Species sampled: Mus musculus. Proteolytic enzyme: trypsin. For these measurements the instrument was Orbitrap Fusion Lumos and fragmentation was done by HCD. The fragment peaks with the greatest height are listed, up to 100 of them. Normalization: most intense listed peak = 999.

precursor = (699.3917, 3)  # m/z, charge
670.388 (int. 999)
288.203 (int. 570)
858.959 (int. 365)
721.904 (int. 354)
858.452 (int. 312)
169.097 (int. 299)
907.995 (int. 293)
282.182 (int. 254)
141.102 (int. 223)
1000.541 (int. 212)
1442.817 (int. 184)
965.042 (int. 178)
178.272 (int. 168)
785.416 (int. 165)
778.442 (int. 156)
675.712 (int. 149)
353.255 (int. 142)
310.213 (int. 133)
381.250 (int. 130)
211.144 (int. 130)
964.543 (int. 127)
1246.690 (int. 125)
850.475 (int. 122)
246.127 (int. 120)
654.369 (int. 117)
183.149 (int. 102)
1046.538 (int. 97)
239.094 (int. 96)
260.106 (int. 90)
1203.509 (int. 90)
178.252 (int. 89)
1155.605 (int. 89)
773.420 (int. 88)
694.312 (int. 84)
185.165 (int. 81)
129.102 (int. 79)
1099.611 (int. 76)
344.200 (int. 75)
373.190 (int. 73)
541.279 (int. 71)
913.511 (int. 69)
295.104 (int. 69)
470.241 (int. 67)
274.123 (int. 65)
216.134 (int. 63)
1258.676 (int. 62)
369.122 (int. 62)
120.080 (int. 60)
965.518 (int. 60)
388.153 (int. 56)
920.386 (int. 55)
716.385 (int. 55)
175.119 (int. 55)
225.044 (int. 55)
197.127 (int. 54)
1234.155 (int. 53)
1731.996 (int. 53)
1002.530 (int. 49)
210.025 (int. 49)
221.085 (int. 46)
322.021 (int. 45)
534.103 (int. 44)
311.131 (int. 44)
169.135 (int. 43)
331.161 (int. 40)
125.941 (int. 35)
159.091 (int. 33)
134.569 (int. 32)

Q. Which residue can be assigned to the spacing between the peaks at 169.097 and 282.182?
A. Taking the difference yields 113.085, in agreement with leucine or isoleucine (L/I), residue mass 113.084.

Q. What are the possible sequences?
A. APLVC[Carbamidomethyl]LPVFVSKDPGLDLR
Confidence: near certain, 99%
Competing matches: none close

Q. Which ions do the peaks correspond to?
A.
mz,ion
175.119,y1
288.203,y2
670.388,y6
785.416,y7
913.511,y8
1000.541,y9
1099.611,y10
1246.690,y11
721.904,y13++
778.442,y14++
907.995,y16++
964.543,y17++
675.712,y18+++
169.097,b2
282.182,b3
381.250,b4
541.279,b5
654.369,b6
141.102,a2
353.255,a4
169.135,internal PV-CO
183.149,internal PL-CO
197.127,internal PV
211.144,internal PL
216.134,internal SK
246.127,internal C[Carbamidomethyl]L-CO
260.106,internal VC[Carbamidomethyl]
274.123,internal C[Carbamidomethyl]L
310.213,internal PLV
331.161,internal SKD
373.190,internal LVC[Carbamidomethyl]
470.241,internal PLVC[Carbamidomethyl]
120.080,F immonium
965.042,y17++ isotope